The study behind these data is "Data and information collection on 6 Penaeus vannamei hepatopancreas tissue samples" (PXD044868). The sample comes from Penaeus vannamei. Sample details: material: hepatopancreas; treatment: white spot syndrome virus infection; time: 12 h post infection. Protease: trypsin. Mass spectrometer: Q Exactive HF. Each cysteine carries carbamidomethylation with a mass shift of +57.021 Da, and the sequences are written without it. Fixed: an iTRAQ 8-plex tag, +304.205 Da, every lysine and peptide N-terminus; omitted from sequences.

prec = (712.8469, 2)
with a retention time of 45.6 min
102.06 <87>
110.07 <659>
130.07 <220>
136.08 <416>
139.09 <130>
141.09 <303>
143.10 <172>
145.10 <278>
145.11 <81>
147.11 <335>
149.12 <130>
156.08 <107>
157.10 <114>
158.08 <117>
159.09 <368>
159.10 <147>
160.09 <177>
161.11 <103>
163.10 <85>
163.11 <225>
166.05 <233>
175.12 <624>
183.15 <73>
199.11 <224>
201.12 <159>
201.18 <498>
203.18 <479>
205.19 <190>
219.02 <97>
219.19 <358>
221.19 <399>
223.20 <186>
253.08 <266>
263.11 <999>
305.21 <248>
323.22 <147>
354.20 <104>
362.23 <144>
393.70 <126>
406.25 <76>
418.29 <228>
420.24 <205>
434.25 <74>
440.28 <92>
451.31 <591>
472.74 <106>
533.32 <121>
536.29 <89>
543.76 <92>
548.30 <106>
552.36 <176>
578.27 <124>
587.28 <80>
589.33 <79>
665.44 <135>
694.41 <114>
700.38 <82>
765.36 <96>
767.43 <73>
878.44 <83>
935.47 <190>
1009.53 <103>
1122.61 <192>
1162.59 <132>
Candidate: GWCGLGINPM[Oxidation]
Certainty: 95%
Close rivals: none in contention
Mods: oxidation on M10
Formula: C55[13C]7H97N16[15N]O17S2
Calculated monoisotopic mass: 1423.6895 Da
Precursor mass error: -7.2 ppm
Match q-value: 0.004
From protein: Chitinase 1C (C7M84_003184, A0A3R7QGF3)
Position in protein: 400-409
Protein's organism: Penaeus vannamei
Neutral mass: 1423.679 Da
Order not fixed by the main ion series: C3-G4, I7-N8
Labelled peaks: 102.06 [y_1-64], 159.09 [imm W], 166.05 [y_1], 199.11 [y_2-64], 263.11 [y_2], 362.23 [b_1], 548.30 [b_2], 765.36 [b_4], 878.44 [b_5], 935.47 [b_6], 1162.59 [b_8]